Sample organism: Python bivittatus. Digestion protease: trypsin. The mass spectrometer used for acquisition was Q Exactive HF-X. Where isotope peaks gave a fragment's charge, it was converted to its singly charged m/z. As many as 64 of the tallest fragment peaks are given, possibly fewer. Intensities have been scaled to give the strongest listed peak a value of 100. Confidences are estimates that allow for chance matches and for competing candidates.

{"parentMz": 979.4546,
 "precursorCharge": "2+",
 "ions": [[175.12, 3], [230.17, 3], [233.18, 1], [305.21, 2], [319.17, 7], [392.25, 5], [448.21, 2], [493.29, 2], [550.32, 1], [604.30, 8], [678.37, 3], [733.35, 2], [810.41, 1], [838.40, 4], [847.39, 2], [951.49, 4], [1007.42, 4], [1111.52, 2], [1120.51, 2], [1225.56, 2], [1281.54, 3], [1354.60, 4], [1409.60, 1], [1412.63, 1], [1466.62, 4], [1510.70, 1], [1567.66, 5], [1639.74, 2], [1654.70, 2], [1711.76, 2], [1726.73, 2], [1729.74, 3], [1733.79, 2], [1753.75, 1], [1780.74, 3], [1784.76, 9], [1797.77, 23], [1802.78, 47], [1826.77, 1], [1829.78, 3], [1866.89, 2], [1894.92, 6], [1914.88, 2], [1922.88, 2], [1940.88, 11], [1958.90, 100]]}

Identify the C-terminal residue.
R, arginine.

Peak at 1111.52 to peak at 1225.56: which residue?
That is a gap of 114.04, so it matches asparagine (N) (residue mass 114.04).

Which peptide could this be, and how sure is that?
  (tmtpro)-STGQC(cam)IC(cam)NEGVEGSR (99%)

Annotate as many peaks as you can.
y1 (175.12), whole tag (305.21), y3 (319.17), b1 (392.25), y4 (448.21), b2 (493.29), b3 (550.32), y6 (604.30), b4 (678.37), y7 (733.35), a5 (810.41), b5 (838.40), y8 (847.39), b6 (951.49), y9 (1007.42), b7 (1111.52), y10 (1120.51), b8 (1225.56), b9 (1354.60), b11 (1510.70), b12 (1639.74)

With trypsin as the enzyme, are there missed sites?
Count: 0.

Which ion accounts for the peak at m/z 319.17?
The ion y3 accounts for m/z 319.17: the last 3 residues (GSR), charge 1+.

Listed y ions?
y1, y3, y4, y6, y7, y8, y9 and y10.

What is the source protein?
Laminin subunit beta-1 isoform X1 (LAMB1, A0A9F2N2G9), residues 1146 to 1160.